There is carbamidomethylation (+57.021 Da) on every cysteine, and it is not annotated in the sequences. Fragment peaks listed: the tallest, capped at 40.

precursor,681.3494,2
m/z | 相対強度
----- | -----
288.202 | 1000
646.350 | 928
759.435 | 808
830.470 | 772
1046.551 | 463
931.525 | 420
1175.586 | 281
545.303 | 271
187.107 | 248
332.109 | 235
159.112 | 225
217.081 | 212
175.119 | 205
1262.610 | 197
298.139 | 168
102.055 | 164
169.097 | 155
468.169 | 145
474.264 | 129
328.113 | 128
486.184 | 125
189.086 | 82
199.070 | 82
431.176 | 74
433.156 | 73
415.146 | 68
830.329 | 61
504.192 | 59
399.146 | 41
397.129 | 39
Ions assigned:
ion	m/z
y(1)	175.119
y(2)	288.202
y(4)	474.264
y(5)	545.303
y(6)	646.350
y(7)	759.435
y(8)	830.470
y(9)	931.525
y(10)	1046.551
y(11)	1175.586
y(12)	1262.610
b(2)	187.107
b(4)	431.176
b(2)-H2O	169.097
b(3)-H2O	298.139
a(2)	159.112
int SE-CO	189.086
int SE-H2O	199.070
int SE	217.081
int SED	332.109
int SEDT	433.156
imm E	102.055
What it could be:
  VSEDTALTAADLR (confidence 99%)
Modified residues: none | Molecular formula: C56H96N16O23 | Calculated monoisotopic mass: 1360.6834 Da | Error: +0.6 ppm | Intensity explained: 92% | Cleavages seen: 11 of 12 | Species: Chlamydomonas reinhardtii

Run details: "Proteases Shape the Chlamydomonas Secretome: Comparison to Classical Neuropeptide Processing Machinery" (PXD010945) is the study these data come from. Sample organism: Chlamydomonas reinhardtii. Conditions of this sample: material: soluble secretome of mating gametes; extract: SDS-PAGE gel slice, tryptic digest. The sample was digested using trypsin. Instrument = Orbitrap Fusion.